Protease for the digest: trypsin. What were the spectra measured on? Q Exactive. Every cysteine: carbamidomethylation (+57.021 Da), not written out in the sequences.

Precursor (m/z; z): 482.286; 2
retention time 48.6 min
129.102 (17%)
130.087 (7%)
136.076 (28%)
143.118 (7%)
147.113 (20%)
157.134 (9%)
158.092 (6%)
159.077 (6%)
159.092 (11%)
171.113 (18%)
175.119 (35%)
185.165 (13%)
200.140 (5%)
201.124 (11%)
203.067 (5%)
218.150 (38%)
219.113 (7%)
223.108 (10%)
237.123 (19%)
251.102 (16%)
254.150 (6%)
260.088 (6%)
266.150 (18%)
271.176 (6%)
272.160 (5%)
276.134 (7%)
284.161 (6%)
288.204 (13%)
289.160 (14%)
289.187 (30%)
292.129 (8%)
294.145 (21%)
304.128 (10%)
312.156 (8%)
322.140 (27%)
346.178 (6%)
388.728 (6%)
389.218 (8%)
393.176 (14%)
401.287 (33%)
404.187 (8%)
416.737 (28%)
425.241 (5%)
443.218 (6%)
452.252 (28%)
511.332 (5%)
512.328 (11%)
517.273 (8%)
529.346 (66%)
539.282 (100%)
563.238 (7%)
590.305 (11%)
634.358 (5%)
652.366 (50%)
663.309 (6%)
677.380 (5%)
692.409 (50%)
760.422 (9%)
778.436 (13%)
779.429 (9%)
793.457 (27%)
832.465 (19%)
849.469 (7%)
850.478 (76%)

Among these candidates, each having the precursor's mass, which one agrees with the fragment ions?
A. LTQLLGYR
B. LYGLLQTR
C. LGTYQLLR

LGTYQLLR (C). b and y ions matched: 2 for A, 2 for B and 9 for C.

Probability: 0.99
Marked peaks:
850.48 y7
529.35 y4
692.41 y5
175.12 y1
401.29 y3
136.08 imm Y
416.74 y7-H2O^2
793.46 y6
322.14 internal GTY
832.47 y7-H2O
171.11 b2
393.18 internal TYQ
288.20 y2
304.13 internal GTY-H2O
292.13 internal YQ
143.12 a2
158.09 y1-NH3
254.15 b3-H2O
159.08 internal GT
271.18 y2-NH3
272.16 b3
511.33 y4-H2O